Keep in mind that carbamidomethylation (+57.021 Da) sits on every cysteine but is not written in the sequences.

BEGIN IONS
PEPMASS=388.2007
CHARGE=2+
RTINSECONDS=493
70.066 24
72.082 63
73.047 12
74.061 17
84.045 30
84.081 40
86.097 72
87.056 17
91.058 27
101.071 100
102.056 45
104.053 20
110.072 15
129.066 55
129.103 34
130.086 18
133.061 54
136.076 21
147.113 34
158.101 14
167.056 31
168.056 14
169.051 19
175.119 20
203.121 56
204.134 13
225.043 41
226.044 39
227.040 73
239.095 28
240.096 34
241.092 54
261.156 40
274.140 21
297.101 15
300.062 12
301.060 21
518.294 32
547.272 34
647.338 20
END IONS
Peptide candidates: {"GAEGSLGGK": 0.99}
Modified residues: none
Monoisotopic mass: 774.3872 Da
Precursor error: -0.4 ppm
Explained intensity: 43%
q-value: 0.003
Precursor neutral mass: 774.387 Da
Fragment ions: 84.045 -> imm E-18, 84.081 -> imm K-17, 86.097 -> imm L/I, 101.071 -> a2, 102.056 -> imm E, 129.066 -> b2, 129.103 -> y1-18, 130.086 -> y1-17, 147.113 -> y1, 204.134 -> y2, 240.096 -> b3-18, 261.156 -> y3, 518.294 -> y6, 647.338 -> y7

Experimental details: The digest was prepared with trypsin. The technique used to fragment the peptides was HCD.